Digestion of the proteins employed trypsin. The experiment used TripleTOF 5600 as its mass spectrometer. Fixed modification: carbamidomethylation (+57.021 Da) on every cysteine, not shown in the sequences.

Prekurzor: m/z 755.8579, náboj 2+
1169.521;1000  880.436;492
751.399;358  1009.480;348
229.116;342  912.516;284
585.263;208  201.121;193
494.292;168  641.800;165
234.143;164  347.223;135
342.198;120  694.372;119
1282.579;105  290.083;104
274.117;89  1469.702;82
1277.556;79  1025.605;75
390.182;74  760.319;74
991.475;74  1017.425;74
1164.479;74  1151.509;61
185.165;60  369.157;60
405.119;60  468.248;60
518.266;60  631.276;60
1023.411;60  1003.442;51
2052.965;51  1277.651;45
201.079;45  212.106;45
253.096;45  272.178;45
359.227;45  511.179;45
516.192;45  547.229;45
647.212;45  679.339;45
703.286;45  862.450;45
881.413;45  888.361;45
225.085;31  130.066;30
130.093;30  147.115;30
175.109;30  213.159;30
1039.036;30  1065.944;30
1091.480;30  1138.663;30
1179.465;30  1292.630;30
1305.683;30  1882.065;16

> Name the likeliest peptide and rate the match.
DLICEEGAEFLSK, 0.99

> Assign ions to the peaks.
y1 147.115; a2 201.121; b2 229.116; y2 234.143; b3 342.198; y3 347.223; y4 494.292; y10²⁺ 585.263; b5 631.276; y11²⁺ 641.800; y6 694.372; y7 751.399; b6 760.319; y8 880.436; b8 888.361; y9-H2O 991.475; y9 1009.480; b9 1017.425; y10-H2O 1151.509; b10 1164.479; y10 1169.521; b11 1277.556; y11 1282.579

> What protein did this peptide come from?
ATP-dependent helicase BRM (BRM, Q6EVK6), residues 687 to 699; the same sequence is also encoded elsewhere (other genes: 3).